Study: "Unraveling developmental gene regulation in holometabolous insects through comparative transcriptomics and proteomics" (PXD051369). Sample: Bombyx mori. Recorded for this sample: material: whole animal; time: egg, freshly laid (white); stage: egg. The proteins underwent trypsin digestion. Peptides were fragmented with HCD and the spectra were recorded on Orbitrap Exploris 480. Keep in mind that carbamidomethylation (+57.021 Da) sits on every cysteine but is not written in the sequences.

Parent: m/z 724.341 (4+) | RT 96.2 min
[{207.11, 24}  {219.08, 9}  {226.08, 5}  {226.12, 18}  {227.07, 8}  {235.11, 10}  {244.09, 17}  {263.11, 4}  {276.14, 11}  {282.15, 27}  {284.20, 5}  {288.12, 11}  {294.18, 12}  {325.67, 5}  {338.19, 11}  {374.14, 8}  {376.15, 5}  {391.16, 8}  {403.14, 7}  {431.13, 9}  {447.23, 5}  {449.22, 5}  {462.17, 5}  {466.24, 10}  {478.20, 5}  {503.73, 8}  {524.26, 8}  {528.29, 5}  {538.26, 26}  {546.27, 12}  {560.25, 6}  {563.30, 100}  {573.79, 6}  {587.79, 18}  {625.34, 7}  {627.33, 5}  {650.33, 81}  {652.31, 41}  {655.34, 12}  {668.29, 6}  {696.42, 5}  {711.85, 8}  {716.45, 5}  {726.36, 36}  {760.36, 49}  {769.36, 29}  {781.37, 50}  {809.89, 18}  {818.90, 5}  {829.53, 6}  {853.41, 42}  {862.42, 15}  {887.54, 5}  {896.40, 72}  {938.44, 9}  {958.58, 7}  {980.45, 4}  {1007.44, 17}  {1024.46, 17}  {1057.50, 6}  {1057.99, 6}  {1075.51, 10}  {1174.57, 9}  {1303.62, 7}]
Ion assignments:
| m/z | ion |
|---|---|
| 338.19 | y2 +YR |
| 466.24 | y3 +Q |
| 563.30 | y4 +P |
| 282.15 | y4++ |
| 650.33 | y5 +S |
| 325.67 | y5++ |
| 781.37 | y6 +M |
| 896.40 | y7 +D |
| 1024.46 | y8 +Q |
| 284.20 | b3 +AIV |
| 447.23 | b4 +M[Dioxidation] |
| 938.44 | b9 |
| 1075.51 | b10 +H |
| 538.26 | b10++ |
| 1174.57 | b11 +V |
| 587.79 | b11++ |
| 1303.62 | b12 +E |
| 652.31 | b12++ |
| 769.36 | b14++ +FS |
| 818.90 | b15++ +V |
| 546.27 | b15+++ |
| 862.42 | b16++ +S |
| 1057.50 | b19++ +FQD |
| 449.22 | y3-NH3 |
| 1007.44 | y8-NH3 |
| 503.73 | y8-H2O++ |
| 760.36 | b14-H2O++ |
| 809.89 | b15-H2O++ |
| 853.41 | b16-H2O++ |
| 207.11 | FS-CO internal |
| 219.08 | MS internal |
| 226.12 | PQ internal |
| 235.11 | FS internal |
| 244.09 | QD internal |
| 263.11 | VM[Dioxidation] internal |
| 276.14 | FQ internal |
| 391.16 | FQD internal |
| 462.17 | QDMS internal |
| 478.20 | SFQD internal |
Putative IDs:
1) AIVM[Dioxidation]AHAPDHVEFSVSFQDMSPQYR [0.85]
2) another sequence or form [0.15]
Order not fixed by the main ion series: A1-V3, A5-D9, F13-S14, Y24-R25